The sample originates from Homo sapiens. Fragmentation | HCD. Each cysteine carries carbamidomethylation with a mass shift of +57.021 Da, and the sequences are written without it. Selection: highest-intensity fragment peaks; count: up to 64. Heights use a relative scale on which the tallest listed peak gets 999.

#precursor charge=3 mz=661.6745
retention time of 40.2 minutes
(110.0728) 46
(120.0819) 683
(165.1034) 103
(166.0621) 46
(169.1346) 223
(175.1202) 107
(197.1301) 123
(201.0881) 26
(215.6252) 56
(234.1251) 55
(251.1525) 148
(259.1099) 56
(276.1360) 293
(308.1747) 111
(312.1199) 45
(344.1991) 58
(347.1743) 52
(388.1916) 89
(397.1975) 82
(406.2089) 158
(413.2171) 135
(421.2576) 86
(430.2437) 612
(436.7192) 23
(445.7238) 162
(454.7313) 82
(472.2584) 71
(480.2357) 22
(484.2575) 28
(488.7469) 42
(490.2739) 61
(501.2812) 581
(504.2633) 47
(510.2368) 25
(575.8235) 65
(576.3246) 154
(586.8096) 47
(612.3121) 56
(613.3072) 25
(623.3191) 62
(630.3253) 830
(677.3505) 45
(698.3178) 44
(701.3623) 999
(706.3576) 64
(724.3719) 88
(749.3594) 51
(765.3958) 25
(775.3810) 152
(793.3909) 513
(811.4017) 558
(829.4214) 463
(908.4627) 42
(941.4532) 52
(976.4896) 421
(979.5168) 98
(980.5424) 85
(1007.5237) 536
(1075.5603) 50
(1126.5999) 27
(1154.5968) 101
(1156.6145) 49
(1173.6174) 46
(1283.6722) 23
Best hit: IHGLSDTSPVFQAEAPSAR
Chance of being right: 0.99
Could also be: -
Mods: none
Share of listed intensity explained: 87%
Taxon: Homo sapiens
Neutral mass: 1982.002 Da
Fragment annotation:
(110.0728) 46 (Imm-H)
(120.0819) 683 (Imm-F)
(165.1034) 103 (unknown)
(166.0621) 46 (unknown)
(169.1346) 223 (internal PV-CO)
(175.1202) 107 (y1)
(197.1301) 123 (internal PV)
(201.0881) 26 (internal AE)
(215.6252) 56 (y4++)
(234.1251) 55 (unknown)
(251.1525) 148 (b2)
(259.1099) 56 (unknown)
(276.1360) 293 (internal FQ)
(308.1747) 111 (b3)
(312.1199) 45 (unknown)
(344.1991) 58 (internal PVF)
(347.1743) 52 (internal FQA)
(388.1916) 89 (unknown)
(397.1975) 82 (b8-H2O++)
(406.2089) 158 (b8++)
(413.2171) 135 (y4-NH3)
(421.2576) 86 (b4)
(430.2437) 612 (y4)
(436.7192) 23 (unknown)
(445.7238) 162 (b9-H2O++)
(454.7313) 82 (b9++)
(472.2584) 71 (internal PVFQ)
(480.2357) 22 (y9-NH3++)
(484.2575) 28 (y5-NH3)
(488.7469) 42 (y9++)
(490.2739) 61 (b5-H2O)
(501.2812) 581 (y5)
(504.2633) 47 (b10++)
(510.2368) 25 (unknown)
(575.8235) 65 (unknown)
(576.3246) 154 (unknown)
(586.8096) 47 (y11++)
(612.3121) 56 (y6-H2O)
(613.3072) 25 (unknown)
(623.3191) 62 (b6)
(630.3253) 830 (y6)
(677.3505) 45 (b13++)
(698.3178) 44 (unknown)
(701.3623) 999 (y7)
(706.3576) 64 (b7-H2O)
(724.3719) 88 (b7)
(749.3594) 51 (unknown)
(765.3958) 25 (unknown)
(775.3810) 152 (unknown)
(793.3909) 513 (b8-H2O)
(811.4017) 558 (b8)
(829.4214) 463 (y8)
(908.4627) 42 (b9)
(941.4532) 52 (unknown)
(976.4896) 421 (y9)
(979.5168) 98 (unknown)
(980.5424) 85 (unknown)
(1007.5237) 536 (b10)
(1075.5603) 50 (y10)
(1126.5999) 27 (a11)
(1154.5968) 101 (b11)
(1156.6145) 49 (unknown)
(1173.6174) 46 (unknown)
(1283.6722) 23 (unknown)